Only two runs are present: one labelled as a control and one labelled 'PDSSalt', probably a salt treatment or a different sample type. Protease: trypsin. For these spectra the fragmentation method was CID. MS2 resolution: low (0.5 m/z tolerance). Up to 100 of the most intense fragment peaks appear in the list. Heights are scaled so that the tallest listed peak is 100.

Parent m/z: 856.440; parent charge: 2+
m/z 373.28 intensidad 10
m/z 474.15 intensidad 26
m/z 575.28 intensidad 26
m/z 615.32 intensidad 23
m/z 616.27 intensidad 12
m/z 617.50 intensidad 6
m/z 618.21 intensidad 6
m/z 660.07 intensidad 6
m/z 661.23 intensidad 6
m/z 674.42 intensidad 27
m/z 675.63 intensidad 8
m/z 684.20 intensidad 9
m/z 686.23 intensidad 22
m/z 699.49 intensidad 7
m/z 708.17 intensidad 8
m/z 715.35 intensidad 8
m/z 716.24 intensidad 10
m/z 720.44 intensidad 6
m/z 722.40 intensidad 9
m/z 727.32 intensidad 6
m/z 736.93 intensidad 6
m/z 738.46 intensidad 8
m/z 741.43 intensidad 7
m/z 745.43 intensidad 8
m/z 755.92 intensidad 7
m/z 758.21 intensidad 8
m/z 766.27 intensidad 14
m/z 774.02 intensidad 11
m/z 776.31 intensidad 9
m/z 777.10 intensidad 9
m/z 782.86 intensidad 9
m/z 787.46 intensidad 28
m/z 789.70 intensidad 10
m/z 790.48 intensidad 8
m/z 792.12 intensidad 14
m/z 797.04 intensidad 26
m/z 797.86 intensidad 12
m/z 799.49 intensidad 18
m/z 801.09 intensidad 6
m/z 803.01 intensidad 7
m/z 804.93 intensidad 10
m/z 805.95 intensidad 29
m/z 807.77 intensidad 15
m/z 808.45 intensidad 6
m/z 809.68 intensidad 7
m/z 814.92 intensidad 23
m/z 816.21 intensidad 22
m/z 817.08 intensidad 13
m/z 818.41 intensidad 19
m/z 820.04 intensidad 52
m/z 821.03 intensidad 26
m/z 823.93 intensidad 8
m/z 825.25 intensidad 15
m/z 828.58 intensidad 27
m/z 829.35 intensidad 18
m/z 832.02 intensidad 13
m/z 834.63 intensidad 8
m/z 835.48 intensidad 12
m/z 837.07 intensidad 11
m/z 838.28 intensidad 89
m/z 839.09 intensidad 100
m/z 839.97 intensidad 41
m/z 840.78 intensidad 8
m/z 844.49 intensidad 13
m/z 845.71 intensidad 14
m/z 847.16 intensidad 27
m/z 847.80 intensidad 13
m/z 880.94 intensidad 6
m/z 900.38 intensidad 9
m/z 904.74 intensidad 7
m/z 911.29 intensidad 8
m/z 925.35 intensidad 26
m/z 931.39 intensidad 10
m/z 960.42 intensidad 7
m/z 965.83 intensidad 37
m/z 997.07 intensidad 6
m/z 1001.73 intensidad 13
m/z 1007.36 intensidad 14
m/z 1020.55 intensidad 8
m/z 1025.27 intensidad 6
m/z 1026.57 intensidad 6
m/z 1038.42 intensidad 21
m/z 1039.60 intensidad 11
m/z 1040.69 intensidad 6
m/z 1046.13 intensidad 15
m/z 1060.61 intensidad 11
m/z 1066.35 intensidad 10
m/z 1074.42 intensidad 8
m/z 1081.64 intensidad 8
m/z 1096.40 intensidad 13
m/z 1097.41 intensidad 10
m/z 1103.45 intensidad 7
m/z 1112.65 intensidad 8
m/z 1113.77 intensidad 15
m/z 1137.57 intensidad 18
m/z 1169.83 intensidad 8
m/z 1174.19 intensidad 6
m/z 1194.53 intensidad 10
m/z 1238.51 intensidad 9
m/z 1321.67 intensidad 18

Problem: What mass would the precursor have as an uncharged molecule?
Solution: Using (m/z − 1.00728) × 2, the mass is 1710.865 Da.

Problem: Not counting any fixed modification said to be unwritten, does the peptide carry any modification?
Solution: Yes, cyclisation to pyroglutamate on the N-terminus.

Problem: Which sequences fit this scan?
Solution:
1) (-17.03)-QQIDDTQIIVTTPEK 0.99

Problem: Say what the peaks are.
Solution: [(373.28, "y3"), (474.15, "y4"), (575.28, "y5"), (674.42, "y6"), (787.46, "y7"), (900.38, "y8"), (736.93, "y13^2+"), (801.09, "y14^2+"), (684.20, "b6"), (925.35, "b8"), (1038.42, "b9"), (1137.57, "b10"), (1238.51, "b11"), (1112.65, "y10-17"), (1020.55, "b9-18"), (1321.67, "b12-18"), (1039.60, "b9 isotope")]

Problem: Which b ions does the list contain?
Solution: b6, b8, b9, b10 and b11.

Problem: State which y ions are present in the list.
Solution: y3, y4, y5, y6, y7, y8, y13 and y14.